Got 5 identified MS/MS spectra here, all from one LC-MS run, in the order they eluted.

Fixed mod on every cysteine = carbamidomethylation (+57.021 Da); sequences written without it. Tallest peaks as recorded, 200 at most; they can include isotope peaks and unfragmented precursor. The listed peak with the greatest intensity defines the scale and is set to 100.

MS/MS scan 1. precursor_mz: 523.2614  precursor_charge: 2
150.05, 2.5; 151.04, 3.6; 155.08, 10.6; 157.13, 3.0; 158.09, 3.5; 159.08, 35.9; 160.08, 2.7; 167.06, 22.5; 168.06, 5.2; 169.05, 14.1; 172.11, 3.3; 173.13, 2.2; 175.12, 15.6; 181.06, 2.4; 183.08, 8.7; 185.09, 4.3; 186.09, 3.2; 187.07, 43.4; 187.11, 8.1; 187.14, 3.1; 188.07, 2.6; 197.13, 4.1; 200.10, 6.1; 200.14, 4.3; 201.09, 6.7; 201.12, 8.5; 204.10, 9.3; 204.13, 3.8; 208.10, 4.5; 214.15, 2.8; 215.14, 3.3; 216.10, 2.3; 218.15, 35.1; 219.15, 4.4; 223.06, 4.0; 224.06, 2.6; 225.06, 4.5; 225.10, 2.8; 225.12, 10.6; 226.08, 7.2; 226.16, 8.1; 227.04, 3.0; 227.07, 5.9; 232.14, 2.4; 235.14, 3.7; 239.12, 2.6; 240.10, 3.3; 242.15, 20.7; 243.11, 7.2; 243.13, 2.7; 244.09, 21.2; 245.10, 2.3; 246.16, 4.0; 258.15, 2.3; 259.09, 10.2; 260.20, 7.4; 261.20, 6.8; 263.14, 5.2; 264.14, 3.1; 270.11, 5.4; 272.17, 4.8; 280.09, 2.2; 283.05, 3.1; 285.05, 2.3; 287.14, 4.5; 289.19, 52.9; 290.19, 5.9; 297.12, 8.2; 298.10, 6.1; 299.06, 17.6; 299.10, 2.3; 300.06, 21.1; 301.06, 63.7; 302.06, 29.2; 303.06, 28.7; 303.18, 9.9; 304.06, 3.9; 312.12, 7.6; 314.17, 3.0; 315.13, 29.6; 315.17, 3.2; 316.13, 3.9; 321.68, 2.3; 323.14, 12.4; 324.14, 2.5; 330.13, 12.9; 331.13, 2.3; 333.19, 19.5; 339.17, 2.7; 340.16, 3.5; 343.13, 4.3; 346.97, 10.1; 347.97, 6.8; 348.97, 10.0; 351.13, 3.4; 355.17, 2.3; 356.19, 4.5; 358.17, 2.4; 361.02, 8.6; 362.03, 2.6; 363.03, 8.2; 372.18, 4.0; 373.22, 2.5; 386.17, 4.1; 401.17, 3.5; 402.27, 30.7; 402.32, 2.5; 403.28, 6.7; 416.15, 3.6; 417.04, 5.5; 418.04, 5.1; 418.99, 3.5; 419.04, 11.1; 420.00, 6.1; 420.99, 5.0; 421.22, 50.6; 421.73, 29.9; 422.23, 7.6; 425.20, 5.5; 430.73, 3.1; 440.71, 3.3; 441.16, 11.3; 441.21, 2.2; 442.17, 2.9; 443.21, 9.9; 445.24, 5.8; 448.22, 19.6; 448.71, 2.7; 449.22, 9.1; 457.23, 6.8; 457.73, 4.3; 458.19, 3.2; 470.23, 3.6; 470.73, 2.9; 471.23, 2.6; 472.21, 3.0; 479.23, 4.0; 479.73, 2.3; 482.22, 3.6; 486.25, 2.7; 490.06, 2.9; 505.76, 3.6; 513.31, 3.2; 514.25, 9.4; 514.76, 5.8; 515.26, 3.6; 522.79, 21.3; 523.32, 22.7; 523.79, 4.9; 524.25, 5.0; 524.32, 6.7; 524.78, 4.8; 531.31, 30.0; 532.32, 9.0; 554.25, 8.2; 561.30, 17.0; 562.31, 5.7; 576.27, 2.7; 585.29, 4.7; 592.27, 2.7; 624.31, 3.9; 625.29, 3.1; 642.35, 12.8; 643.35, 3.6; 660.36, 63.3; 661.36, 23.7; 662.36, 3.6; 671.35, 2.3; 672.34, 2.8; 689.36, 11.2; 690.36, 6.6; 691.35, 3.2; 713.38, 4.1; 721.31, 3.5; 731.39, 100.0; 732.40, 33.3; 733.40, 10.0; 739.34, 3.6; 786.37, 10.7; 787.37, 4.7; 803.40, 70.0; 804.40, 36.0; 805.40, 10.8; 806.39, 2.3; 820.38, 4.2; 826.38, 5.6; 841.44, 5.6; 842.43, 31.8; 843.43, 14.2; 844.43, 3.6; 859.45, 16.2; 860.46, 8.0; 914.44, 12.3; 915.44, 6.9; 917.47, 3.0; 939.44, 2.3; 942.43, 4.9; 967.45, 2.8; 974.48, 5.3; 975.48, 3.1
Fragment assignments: 159.08 = a2 | 160.08 = a2 iso1 | 172.11 = internal-QA-CO | 183.08 = internal-AE-H2O | 187.07 = b2 | 188.07 = b2 iso1 | 200.10 = internal-QA | 200.14 = y2-H2O | 201.09 = internal-AE | 201.12 = y2-NH3 | 216.10 = internal-DQ-CO | 218.15 = y2 | 219.15 = y2 iso1 | 244.09 = internal-DQ | 245.10 = internal-DQ iso1 | 259.09 = internal-EE | 287.14 = a3 | 289.19 = y3 | 290.19 = y3 iso1 | 297.12 = b3-H2O | 298.10 = b3-NH3 | 312.12 = internal-AEE-H2O | 314.17 = internal-EIA | 315.13 = b3 | 316.13 = b3 iso1 | 321.68 = y6-H2O^2 | 330.13 = internal-AEE | 331.13 = internal-AEE iso1 | 358.17 = a4 | 372.18 = internal-EEI | 386.17 = b4 | 402.27 = y4 | 403.28 = y4 iso1 | 421.22 = y8-H2O^2 | 421.73 = y8-H2O^2 iso1 | 422.23 = y8-H2O^2 iso2 | 443.21 = internal-AEEI | 458.19 = internal-QAEE | 479.23 = y9-NH3^2 | 479.73 = y9-NH3^2 iso1 | 513.31 = y5-H2O | 531.31 = y5 | 532.32 = y5 iso1 | 642.35 = y6-H2O | 643.35 = y6-H2O iso1 | 660.36 = y6 | 661.36 = y6 iso1 | 662.36 = y6 iso2 | 713.38 = y7-H2O | 731.39 = y7 | 732.40 = y7 iso1 | 733.40 = y7 iso2 | 841.44 = y8-H2O | 842.43 = y8-NH3 | 843.43 = y8-NH3 iso1 | 859.45 = y8 | 860.46 = y8 iso1 | 974.48 = y9 | 975.48 = y9 iso1
Top candidate: ADQAEEIAAK
Confidence: 99%
Close rivals: none
Share of listed intensity explained: 46% | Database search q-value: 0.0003
Apparently also in the isolation window: LQNQIDSAR, charge 2, m/z 522.78; its peaks: 175.12 = y1 | 242.15 = b2 | 246.16 = y2 | 333.19 = y3 | 356.19 = b3 | 448.22 = y4 | 561.30 = y5 | 689.36 = y6 | 803.40 = y7

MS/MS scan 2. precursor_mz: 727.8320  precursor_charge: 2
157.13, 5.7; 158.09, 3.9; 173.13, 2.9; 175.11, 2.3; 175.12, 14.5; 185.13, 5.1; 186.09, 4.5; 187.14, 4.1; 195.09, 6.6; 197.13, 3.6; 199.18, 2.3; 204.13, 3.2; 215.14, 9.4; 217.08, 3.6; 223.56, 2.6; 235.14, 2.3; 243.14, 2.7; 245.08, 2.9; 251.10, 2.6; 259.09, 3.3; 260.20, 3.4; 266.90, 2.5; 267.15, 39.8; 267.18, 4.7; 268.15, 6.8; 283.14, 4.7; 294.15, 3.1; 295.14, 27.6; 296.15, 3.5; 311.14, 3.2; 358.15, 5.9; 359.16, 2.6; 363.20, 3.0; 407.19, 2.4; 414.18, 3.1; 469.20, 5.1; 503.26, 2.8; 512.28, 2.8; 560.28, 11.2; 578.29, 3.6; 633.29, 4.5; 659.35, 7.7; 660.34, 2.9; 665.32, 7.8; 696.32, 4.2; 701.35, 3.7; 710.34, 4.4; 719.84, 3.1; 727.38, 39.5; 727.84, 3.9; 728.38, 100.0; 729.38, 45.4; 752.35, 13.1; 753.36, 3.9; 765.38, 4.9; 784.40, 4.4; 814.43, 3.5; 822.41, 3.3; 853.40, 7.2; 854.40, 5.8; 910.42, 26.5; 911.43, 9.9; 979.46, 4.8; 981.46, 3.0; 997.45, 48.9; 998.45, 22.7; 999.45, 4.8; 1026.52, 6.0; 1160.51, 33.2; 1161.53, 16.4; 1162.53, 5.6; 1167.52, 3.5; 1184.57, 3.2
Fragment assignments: 158.09 = y1-NH3 | 175.12 = y1 | 251.10 = internal-YS | 267.15 = a2 | 268.15 = a2 iso1 | 283.14 = internal-FY-CO | 295.14 = b2 | 296.15 = b2 iso1 | 311.14 = internal-FY | 363.20 = y3 | 560.28 = y5-H2O | 578.29 = y5 | 665.32 = y6 | 752.35 = y7 | 753.36 = y7 iso1 | 853.40 = y8 | 854.40 = y8 iso1 | 910.42 = y9 | 911.43 = y9 iso1 | 997.45 = y10 | 998.45 = y10 iso1 | 999.45 = y10 iso2 | 1160.51 = y11
Top candidate: FFYSGTSSSQTSR
Confidence: 99%
Close rivals: none
Share of listed intensity explained: 45% | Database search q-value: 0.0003

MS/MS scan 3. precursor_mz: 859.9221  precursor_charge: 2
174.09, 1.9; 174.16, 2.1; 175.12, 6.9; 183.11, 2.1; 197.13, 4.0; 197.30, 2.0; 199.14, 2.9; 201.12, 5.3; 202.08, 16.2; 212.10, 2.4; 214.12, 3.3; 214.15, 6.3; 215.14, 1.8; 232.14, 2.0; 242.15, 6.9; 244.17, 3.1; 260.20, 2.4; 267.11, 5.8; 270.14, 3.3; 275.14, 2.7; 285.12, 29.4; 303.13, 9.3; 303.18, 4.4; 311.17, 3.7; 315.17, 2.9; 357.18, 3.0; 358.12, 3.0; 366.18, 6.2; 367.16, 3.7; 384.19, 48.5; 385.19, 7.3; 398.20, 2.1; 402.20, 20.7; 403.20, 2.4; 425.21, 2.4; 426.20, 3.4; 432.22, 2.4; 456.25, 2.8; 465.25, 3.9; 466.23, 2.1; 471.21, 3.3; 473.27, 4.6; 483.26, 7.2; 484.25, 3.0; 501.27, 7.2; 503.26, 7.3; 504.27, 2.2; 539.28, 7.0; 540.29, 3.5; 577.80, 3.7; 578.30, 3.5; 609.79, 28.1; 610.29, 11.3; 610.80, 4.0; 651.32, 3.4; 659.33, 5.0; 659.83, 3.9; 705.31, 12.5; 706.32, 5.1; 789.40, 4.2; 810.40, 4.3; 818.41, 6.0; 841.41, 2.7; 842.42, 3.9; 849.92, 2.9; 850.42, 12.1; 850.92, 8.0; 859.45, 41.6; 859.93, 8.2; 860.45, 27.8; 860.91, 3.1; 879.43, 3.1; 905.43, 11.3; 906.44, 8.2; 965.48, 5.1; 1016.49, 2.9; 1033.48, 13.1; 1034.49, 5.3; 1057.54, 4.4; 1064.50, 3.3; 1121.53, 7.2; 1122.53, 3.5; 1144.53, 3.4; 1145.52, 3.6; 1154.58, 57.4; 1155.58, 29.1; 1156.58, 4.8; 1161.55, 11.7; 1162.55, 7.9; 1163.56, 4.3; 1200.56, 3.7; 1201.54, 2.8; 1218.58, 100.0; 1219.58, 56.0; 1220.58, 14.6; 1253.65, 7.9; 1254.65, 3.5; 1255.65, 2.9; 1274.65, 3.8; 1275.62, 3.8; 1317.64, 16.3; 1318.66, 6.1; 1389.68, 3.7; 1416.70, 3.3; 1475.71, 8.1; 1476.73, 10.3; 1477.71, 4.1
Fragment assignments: 174.09 = a2 | 175.12 = y1 | 183.11 = internal-TV-H2O | 197.13 = internal-VP | 199.14 = internal-VV | 201.12 = internal-TV | 202.08 = b2 | 212.10 = internal-PGG | 242.15 = internal-GAI | 275.14 = a3 | 285.12 = b3-H2O | 303.13 = b3 | 311.17 = internal-VPGG | 357.18 = internal-GAID | 384.19 = b4-H2O | 385.19 = b4-H2O iso1 | 402.20 = b4 | 403.20 = b4 iso1 | 473.27 = a5 | 483.26 = b5-H2O | 484.25 = b5-NH3 | 501.27 = b5 | 504.27 = y4 | 577.80 = y12-CH4SO^2 | 578.30 = y12-CH4SO^2 iso1 | 609.79 = y12^2 | 610.29 = y12^2 iso1 | 610.80 = y12^2 iso2 | 651.32 = y5 | 659.33 = y13^2 | 659.83 = y13^2 iso1 | 879.43 = y7 | 1064.50 = y10 | 1121.53 = y11 | 1122.53 = y11 iso1 | 1154.58 = y12-CH4SO | 1155.58 = y12-CH4SO iso1 | 1156.58 = y12-CH4SO iso2 | 1200.56 = y12-H2O | 1201.54 = y12-NH3 | 1218.58 = y12 | 1219.58 = y12 iso1 | 1220.58 = y12 iso2 | 1253.65 = y13-CH4SO | 1254.65 = y13-CH4SO iso1 | 1255.65 = y13-CH4SO iso2 | 1317.64 = y13 | 1416.70 = y14
Top candidate: NSTVVPGGGAIDM[Oxidation]EISR
Confidence: 99%
Close rivals: none
Share of listed intensity explained: 62% | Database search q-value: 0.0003

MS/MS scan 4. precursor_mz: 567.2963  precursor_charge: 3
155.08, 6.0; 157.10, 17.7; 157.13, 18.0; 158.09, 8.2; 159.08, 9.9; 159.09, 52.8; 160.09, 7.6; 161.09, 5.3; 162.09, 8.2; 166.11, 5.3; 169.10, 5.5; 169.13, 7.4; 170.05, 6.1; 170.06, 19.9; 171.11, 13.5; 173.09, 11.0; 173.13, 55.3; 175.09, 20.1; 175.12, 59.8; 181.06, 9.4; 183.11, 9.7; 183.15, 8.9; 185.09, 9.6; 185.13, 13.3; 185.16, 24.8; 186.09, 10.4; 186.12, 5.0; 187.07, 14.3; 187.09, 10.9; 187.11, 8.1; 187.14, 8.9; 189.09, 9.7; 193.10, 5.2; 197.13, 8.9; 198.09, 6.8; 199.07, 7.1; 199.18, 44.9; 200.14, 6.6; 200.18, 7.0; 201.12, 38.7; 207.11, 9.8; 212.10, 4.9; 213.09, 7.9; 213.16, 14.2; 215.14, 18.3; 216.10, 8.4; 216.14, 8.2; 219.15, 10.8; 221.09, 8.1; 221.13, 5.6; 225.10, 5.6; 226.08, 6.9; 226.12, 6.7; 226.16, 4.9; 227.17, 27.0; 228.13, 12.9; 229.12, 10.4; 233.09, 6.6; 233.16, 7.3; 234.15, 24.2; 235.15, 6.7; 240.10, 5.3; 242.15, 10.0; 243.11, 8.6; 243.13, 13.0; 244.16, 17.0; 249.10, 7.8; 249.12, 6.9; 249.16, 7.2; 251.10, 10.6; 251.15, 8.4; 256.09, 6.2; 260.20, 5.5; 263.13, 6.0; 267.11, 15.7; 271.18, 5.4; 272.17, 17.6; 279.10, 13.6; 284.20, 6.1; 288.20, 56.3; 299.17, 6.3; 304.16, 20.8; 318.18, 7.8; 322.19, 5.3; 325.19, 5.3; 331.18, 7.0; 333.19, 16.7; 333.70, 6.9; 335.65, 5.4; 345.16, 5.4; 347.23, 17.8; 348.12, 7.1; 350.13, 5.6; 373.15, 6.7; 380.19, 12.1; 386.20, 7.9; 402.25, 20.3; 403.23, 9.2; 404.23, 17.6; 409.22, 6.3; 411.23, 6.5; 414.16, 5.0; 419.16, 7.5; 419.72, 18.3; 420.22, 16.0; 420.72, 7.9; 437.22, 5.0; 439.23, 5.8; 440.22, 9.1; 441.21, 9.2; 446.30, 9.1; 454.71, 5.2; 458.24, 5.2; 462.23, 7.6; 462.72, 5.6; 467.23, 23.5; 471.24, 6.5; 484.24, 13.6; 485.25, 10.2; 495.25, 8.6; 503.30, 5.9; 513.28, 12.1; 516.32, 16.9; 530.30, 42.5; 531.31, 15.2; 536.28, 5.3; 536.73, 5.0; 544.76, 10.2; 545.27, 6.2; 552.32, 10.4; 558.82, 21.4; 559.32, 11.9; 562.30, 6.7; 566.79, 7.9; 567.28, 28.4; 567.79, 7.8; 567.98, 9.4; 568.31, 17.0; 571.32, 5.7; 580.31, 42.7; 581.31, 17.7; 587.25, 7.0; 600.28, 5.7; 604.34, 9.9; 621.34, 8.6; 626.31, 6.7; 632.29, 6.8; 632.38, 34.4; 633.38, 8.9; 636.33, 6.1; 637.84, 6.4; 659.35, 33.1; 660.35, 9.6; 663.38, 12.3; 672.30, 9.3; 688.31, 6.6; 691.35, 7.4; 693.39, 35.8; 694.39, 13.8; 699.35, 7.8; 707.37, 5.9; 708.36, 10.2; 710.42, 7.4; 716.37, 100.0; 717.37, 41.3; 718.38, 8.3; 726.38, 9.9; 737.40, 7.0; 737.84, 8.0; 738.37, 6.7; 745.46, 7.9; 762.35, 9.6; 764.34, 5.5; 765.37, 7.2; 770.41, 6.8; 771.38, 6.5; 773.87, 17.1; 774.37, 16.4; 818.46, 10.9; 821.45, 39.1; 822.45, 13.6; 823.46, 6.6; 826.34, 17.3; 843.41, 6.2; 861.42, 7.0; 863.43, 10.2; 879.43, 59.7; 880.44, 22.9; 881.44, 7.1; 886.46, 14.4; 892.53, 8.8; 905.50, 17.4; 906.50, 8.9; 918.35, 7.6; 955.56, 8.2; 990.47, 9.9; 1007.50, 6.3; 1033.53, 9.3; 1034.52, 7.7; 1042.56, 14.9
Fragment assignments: 158.09 = y1-NH3 | 173.13 = a2 | 175.12 = y1 | 183.11 = b2-H2O | 201.12 = b2 | 271.18 = y2-NH3 | 288.20 = y2 | 380.19 = internal-LEH | 402.25 = y3 | 411.23 = b7^2 | 439.23 = a4 | 440.22 = y7^2 | 467.23 = b4 | 495.25 = y8-H2O^2 | 513.28 = y4-NH3 | 530.30 = y4 | 531.31 = y4 iso1 | 580.31 = b5 | 581.31 = b5 iso1 | 659.35 = y5 | 660.35 = y5 iso1 | 693.39 = b6 | 694.39 = b6 iso1 | 716.37 = y6 | 717.37 = y6 iso1 | 718.38 = y6 iso2 | 821.45 = b7 | 822.45 = b7 iso1 | 823.46 = b7 iso2 | 861.42 = y7-H2O | 879.43 = y7 | 990.47 = y8-NH3
Top candidate: SLEHLLQYGEQNIR
Confidence: 99%
Close rivals: none
Share of listed intensity explained: 32% | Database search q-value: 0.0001

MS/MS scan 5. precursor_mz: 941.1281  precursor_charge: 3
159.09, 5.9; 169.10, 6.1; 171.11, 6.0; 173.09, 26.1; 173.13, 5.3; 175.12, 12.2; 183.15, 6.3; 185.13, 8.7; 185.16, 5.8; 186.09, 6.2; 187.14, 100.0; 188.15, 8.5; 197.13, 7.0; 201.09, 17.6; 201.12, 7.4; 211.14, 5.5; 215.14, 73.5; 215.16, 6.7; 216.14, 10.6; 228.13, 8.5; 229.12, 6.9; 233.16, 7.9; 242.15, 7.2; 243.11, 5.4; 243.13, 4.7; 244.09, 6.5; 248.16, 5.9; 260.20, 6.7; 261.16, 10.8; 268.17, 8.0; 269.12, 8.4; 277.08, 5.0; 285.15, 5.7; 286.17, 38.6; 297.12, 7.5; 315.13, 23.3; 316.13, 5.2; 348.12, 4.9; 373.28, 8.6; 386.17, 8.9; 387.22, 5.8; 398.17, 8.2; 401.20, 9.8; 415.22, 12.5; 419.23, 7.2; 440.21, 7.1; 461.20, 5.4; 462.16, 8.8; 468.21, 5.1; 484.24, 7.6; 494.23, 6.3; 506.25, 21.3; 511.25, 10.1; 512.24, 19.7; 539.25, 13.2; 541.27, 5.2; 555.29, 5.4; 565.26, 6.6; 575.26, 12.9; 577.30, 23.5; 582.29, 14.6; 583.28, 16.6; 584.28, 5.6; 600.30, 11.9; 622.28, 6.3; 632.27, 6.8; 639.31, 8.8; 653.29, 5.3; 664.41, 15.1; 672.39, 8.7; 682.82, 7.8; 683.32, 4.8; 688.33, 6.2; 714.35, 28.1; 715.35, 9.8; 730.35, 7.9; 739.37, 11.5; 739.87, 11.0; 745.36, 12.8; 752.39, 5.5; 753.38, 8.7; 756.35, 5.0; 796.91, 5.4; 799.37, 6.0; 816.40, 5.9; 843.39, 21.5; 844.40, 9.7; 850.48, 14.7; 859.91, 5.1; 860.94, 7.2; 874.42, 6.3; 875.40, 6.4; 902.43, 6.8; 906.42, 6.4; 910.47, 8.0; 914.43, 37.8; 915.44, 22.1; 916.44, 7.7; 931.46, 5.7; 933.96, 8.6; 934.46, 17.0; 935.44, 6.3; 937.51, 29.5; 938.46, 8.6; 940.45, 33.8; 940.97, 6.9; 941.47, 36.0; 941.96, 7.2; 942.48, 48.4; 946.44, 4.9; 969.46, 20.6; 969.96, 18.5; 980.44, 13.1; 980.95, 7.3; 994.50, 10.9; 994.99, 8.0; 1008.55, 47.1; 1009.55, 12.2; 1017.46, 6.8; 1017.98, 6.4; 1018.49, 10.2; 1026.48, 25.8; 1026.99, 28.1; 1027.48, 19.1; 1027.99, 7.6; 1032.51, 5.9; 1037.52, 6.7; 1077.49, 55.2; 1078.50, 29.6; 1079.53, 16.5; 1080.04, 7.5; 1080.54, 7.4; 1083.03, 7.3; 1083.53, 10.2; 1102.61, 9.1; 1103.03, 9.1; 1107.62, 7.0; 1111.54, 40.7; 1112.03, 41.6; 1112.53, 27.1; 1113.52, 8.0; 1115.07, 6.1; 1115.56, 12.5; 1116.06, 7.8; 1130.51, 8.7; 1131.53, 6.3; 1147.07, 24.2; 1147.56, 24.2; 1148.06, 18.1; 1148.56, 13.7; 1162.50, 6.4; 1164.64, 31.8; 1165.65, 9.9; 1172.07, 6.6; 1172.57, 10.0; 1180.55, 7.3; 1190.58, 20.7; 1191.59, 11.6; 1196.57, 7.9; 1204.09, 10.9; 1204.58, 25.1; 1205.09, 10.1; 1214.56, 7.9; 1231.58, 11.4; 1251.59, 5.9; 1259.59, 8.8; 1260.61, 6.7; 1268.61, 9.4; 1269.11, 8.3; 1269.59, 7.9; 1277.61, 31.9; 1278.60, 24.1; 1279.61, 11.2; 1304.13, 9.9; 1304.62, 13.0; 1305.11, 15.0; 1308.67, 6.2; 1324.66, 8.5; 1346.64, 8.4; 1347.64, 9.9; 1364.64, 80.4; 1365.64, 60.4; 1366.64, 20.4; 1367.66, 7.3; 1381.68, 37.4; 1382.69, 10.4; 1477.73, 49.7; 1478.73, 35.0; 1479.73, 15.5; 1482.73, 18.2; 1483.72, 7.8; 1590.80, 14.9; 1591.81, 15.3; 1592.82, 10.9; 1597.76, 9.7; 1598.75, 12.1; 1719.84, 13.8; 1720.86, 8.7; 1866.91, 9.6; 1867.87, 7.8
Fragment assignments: 171.11 = internal-GL | 173.09 = y3-NH3^2 | 173.13 = internal-IS-CO | 185.13 = internal-LA | 186.09 = internal-NA | 187.14 = a2 | 188.15 = a2 iso1 | 197.13 = b2-H2O | 201.09 = internal-AE | 201.12 = internal-IS | 215.14 = b2 | 216.14 = b2 iso1 | 228.13 = internal-LN | 242.15 = internal-AGL | 243.11 = internal-NAG | 243.13 = internal-EI | 244.09 = internal-EN | 248.16 = y2 | 268.17 = b3-H2O | 277.08 = internal-M[Oxidation]E | 285.15 = internal-GLN | 286.17 = b3 | 297.12 = internal-AEN-H2O | 315.13 = internal-AEN | 316.13 = internal-AEN iso1 | 348.12 = internal-AM[Oxidation]E | 386.17 = internal-AENA | 387.22 = a4 | 415.22 = b4 | 419.23 = y4 | 461.20 = internal-AM[Oxidation]EI | 462.16 = internal-NAM[Oxidation]E | 506.25 = y5 | 511.25 = b5-H2O | 512.24 = b5-NH3 | 539.25 = y10^2 | 577.30 = y6 | 582.29 = b6-H2O | 583.28 = b6-NH3 | 584.28 = b6-NH3 iso1 | 600.30 = b6 | 639.31 = y12^2 | 682.82 = y13^2 | 714.35 = y7 | 715.35 = y7 iso1 | 730.35 = y14-H2O^2 | 739.37 = y14^2 | 739.87 = y14^2 iso1 | 752.39 = b8-H2O | 753.38 = b8-NH3 | 843.39 = y8 | 844.40 = y8 iso1 | 914.43 = y9 | 933.96 = y17^2 | 934.46 = y17^2 iso1 | 935.44 = prec-NH3^3 | 938.46 = b10-NH3 | 969.46 = y18^2 | 969.96 = y18^2 iso1 | 1017.98 = y19-NH3^2 | 1018.49 = y19-NH3^2 iso1 | 1026.48 = y19^2 | 1026.99 = y19^2 iso1 | 1077.49 = y10 | 1078.50 = y10 iso1 | 1079.53 = y21-CH4SO^2 | 1080.04 = y21-CH4SO^2 iso1 | 1080.54 = y21-CH4SO^2 iso2 | 1083.03 = y20^2 | 1083.53 = y20^2 iso1 | 1103.03 = y21-NH3^2 | 1111.54 = y21^2 | 1112.03 = y21^2 iso1 | 1112.53 = y21^2 iso2 | 1115.07 = y22-CH4SO^2 | 1115.56 = y22-CH4SO^2 iso1 | 1116.06 = y22-CH4SO^2 iso2 | 1147.07 = y22^2 | 1190.58 = y11 | 1191.59 = y11 iso1 | 1204.09 = y23^2 | 1204.58 = y23^2 iso1 | 1205.09 = y23^2 iso2 | 1231.58 = b12 | 1259.59 = y12-H2O | 1268.61 = y24^2 | 1269.11 = y24^2 iso1 | 1277.61 = y12 | 1278.60 = y12 iso1 | 1279.61 = y12 iso2 | 1304.13 = y25^2 | 1304.62 = y25^2 iso1 | 1305.11 = y25^2 iso2 | 1346.64 = y13-H2O | 1347.64 = y13-NH3 | 1364.64 = y13 | 1365.64 = y13 iso1 | 1366.64 = y13 iso2 | 1477.73 = y14 | 1478.73 = y14 iso1 | 1479.73 = y14 iso2 | 1590.80 = y15 | 1591.81 = y15 iso1 | 1592.82 = y15 iso2 | 1719.84 = y16 | 1866.91 = y17
Top candidate: TLAENAGLNAM[Oxidation]EIISSLYAEHASGNTK
Confidence: 99%
Close rivals: none
Share of listed intensity explained: 64% | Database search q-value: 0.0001

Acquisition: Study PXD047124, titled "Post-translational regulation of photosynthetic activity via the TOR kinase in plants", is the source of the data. organism=Nicotiana benthamiana. Experimental condition: material: leaf; treatment: biotin labelling; time: 2 h; extract: streptavidin enrichment of biotinylated proteins. Proteolytic enzyme: trypsin. How were the spectra acquired? On Q Exactive, using HCD.